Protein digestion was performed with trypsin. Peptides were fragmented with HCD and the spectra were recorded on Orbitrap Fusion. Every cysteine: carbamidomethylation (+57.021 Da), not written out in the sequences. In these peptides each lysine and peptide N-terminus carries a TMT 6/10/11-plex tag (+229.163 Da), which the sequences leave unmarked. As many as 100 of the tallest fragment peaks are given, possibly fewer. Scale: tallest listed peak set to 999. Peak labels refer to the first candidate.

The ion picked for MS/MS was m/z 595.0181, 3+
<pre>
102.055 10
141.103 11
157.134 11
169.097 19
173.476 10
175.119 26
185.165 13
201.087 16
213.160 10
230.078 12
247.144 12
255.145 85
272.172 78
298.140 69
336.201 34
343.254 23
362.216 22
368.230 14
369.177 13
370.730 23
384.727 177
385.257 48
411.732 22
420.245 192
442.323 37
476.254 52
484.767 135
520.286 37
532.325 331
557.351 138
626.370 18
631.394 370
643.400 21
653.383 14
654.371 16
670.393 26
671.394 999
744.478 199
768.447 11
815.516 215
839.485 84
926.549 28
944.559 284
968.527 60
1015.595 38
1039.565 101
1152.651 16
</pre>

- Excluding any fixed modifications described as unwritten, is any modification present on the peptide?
  Negative.

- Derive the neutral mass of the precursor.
  1782.032 Da. Working: subtract the proton mass 1.00728 from the m/z, then multiply by 3.

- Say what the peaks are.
  y1 = 175.119, y2 = 272.172, y3 = 385.257, y4 = 532.325, y5 = 631.394, y6 = 744.478, y7 = 815.516, y8 = 944.559, y9 = 1015.595, b1 = 343.254, b2 = 442.323, b3 = 557.351, b4 = 671.394, b5 = 768.447, b6 = 839.485, b7 = 968.527, b8 = 1039.565, b9 = 1152.651, y2-NH3 = 255.145, y3-NH3 = 368.230, y8-H2O = 926.549, b4-H2O = 653.383, b4-NH3 = 654.371, a4 = 643.400, int PA-CO = 141.103, int PA = 169.097, int LV-CO = 185.165, int AE = 201.087, int LV = 213.160, int DN = 230.078, int VF = 247.144, int PAE = 298.140, int PAEA = 369.177, imm E = 102.055

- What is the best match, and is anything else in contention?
  LVDNPAEALVFLPR
Est. probability: 99%

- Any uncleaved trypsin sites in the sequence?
  None present.

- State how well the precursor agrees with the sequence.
  m/z (calc) = 595.0154; error = +4.6 ppm.

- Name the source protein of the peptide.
  Elongation factor 3 (CHLRE_04g222700v5, A8ISZ1), residues 288 to 301.